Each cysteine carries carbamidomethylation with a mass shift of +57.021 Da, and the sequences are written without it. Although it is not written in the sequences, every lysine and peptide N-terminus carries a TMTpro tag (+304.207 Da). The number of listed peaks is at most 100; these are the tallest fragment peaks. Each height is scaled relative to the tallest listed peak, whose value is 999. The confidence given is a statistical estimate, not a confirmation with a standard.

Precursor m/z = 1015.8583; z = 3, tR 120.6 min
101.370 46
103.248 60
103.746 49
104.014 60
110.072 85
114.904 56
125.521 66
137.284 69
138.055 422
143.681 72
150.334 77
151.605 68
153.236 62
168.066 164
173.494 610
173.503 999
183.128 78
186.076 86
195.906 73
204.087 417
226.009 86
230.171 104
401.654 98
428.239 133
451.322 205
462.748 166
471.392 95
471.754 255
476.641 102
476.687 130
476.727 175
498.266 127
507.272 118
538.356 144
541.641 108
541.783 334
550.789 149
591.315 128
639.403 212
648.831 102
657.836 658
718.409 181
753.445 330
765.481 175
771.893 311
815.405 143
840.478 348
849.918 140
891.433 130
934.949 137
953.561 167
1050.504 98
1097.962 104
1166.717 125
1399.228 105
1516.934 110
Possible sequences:
1. GLQDHSASVDLDSSTSSTLSNTSK: 99%
Mods: only the fixed ones | Calculated monoisotopic mass: 3044.5395 Da | Precursor error: +4.4 ppm | Backbone bonds with an ion: 14 of 23 | From protein: TBC1 domain family member 1 (Tbc1d1, Q60949) | Organism: Mus musculus
Fragment assignments:
mz,ion
451.322,y_1
538.356,y_2
639.403,y_3
753.445,y_4
840.478,y_5
953.561,y_6
718.409,b_4
428.239,b_5^2+
471.754,b_6^2+
507.272,b_7^2+
550.789,b_8^2+
657.836,b_10^2+
771.893,b_12^2+
815.405,b_13^2+
462.748,b_6-H2O^2+
498.266,b_7-H2O^2+
541.783,b_8-H2O^2+
591.315,b_9-H2O^2+
648.831,b_10-H2O^2+
849.918,b_14-H2O^2+
110.072,imm. H

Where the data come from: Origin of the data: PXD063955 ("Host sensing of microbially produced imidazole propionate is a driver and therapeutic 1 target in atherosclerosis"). The analysed material came from Mus musculus. The peptides come from proteins digested with trypsin. Fragment spectra were generated by HCD and measured on Orbitrap Fusion.